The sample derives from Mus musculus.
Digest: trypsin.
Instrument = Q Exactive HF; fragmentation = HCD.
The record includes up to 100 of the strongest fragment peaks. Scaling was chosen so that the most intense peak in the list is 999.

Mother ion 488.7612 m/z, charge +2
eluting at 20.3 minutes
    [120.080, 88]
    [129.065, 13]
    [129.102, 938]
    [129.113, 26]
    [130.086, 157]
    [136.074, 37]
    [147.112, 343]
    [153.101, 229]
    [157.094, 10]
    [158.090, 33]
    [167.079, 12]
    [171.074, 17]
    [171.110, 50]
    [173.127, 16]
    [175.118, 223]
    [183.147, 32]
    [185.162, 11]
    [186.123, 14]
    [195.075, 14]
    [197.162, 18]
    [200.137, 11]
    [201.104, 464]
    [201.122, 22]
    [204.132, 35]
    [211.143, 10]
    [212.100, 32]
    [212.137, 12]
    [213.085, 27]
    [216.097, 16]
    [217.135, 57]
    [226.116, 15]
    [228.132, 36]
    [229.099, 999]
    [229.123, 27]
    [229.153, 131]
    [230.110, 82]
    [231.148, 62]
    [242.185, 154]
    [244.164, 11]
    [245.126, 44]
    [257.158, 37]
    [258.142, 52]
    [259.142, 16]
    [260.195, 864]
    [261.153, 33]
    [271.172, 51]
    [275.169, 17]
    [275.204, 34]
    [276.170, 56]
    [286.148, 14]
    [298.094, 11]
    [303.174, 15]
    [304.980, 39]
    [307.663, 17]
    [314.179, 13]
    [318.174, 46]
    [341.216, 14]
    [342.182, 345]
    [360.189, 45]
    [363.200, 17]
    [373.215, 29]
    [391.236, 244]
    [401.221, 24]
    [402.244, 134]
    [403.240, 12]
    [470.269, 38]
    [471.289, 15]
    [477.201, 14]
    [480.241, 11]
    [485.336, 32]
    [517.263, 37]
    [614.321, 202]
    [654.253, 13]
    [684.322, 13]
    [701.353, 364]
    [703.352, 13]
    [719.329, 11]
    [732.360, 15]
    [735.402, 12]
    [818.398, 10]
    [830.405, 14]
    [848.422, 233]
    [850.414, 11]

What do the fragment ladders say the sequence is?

With a charge of 2+, the precursor at m/z 488.7612 amounts to 975.508 Da as a neutral molecule.

With water plus a proton (19.018) as the starting point, the y ladder from the C-terminus reads:
y1 175.118: +156.100 = R
y2 303.174: +128.056 = Q
y3 402.244: +99.070 = V
y4 517.263: +115.019 = D
y5 614.321: +97.058 = P
y6 701.353: +87.032 = S
y7 848.422: +147.069 = F
From the last y ion to the whole peptide (MH+): 128.09 = K

Stepping through the b ions from the N-terminus, beginning from a proton (1.007):
b2 276.170: +275.163 = perhaps F + K (order unknown)
b3 363.200: +87.030 = S

Match = KFSPDVQR, mass (calc.) = 975.514 Da.

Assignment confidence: 0.99
Ion assignments:
ion	m/z
y6	701.353
y7	848.422
y1	175.118
y5	614.321
y3	402.244
immonium F	120.080
b2	276.170
y4	517.263
y1-NH3	158.090
immonium R	129.113
b3	363.200
y5²⁺	307.663
y4²⁺	259.142
y2	303.174
y7-H2O	830.405
y2-NH3	286.148
y6-NH3	684.322
precursor-NH3²⁺	480.241